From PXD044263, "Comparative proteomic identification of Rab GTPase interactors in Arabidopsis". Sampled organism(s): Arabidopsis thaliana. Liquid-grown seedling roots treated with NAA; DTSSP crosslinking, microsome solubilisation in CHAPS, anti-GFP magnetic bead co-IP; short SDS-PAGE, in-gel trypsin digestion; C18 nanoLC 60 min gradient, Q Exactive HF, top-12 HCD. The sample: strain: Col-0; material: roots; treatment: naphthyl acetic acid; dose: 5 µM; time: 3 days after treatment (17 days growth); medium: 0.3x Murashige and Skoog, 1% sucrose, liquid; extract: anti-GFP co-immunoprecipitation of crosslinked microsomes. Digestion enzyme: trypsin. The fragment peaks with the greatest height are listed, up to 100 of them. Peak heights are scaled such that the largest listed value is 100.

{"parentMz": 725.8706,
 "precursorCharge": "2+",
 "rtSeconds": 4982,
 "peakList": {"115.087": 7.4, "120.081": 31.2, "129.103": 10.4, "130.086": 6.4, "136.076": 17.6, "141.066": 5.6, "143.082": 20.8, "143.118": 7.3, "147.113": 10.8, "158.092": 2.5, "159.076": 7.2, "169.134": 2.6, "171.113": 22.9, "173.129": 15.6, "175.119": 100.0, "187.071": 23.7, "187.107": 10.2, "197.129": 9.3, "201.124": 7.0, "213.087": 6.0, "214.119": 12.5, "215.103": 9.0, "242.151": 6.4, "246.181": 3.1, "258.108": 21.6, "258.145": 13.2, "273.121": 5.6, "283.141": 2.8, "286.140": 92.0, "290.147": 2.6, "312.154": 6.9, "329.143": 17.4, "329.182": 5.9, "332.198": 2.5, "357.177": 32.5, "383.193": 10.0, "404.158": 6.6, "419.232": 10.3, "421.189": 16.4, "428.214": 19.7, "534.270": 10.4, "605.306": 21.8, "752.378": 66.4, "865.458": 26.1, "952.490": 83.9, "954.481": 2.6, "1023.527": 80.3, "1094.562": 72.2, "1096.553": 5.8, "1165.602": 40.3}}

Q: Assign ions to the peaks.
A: 175.119 is y1 +R, 290.147 is y2 +D, 421.189 is y3 +M, 534.270 is y4 +I, 605.306 is y5 +A, 752.378 is y6 +F, 865.458 is y7 +I, 952.490 is y8 +S, 1023.527 is y9 +A, 1094.562 is y10 +A, 1165.602 is y11 +A, 187.071 is b2 +AD, 286.140 is b3 +V, 357.177 is b4 +A, 428.214 is b5 +A, 158.092 is y1-NH3, 273.121 is y2-NH3, 404.158 is y3-NH3, 159.076 is a2, 258.145 is a3, 329.182 is a4, 115.087 is int(AA-CO), 143.082 is int(AA), 143.118 is int(VA-CO), 171.113 is int(VA), 173.129 is int(SI-CO), 187.107 is int(DV-CO), 201.124 is int(SI), 214.119 is int(AAA), 215.103 is int(DV), 242.151 is int(VAA), 332.198 is int(IFA), 419.232 is int(ASIF), 120.081 is imm(F)

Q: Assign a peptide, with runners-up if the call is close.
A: ADVAAASIFAIMDR (near certain, 99%)

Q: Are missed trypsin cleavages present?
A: It has none.

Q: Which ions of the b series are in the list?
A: b2, b3, b4 and b5.

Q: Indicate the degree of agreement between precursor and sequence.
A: From the calculated m/z, 725.8716, an error of -1.3 ppm follows.

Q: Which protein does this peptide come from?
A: ABC transporter B family member 4 (ABCB4, O80725), residues 1008 to 1021; the same sequence is also encoded elsewhere (other genes: 1).